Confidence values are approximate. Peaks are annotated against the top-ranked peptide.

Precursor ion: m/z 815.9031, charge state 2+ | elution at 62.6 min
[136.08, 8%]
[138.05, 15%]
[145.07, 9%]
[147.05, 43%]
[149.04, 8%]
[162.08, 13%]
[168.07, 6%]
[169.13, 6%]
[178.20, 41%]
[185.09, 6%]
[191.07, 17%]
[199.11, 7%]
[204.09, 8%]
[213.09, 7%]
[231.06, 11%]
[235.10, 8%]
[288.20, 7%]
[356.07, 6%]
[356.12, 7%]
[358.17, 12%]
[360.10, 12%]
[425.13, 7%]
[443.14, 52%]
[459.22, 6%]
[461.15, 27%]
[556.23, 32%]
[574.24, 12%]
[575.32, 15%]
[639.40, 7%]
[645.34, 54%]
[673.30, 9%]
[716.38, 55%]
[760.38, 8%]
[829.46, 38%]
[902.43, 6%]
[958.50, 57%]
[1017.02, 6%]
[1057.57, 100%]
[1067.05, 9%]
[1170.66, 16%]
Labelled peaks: 231.06 b2+, 288.20 y2+, 360.10 b3+, 443.14 b4-H2O+, 461.15 b4+, 556.23 b5-H2O+, 574.24 b5+, 645.34 y5+, 673.30 b6+, 716.38 y6+, 829.46 y7+, 958.50 y8+, 1057.57 y9+, 1170.66 y10+
Possible identities:
- DDETIVEIAPMEIR | 99%
PTMs: none
Molecular formula: C69H115N17O26S
Calculated mass: 1629.7920 Da
Mass error: -0.2 ppm
Intensity explained: 62%
Backbone bonds with an ion: 9 of 13
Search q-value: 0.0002
Protein match: Alpha-mannosidase (LOC112277393, A0A2K1IEX5)
Protein positions: 1022-1035
Neutral mass: 1629.792 Da

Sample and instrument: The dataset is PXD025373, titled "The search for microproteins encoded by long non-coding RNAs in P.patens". The sample was prepared from Physcomitrium patens. The peptides were measured without protease digestion. Note that the data were acquired on Q Exactive HF with HCD fragmentation.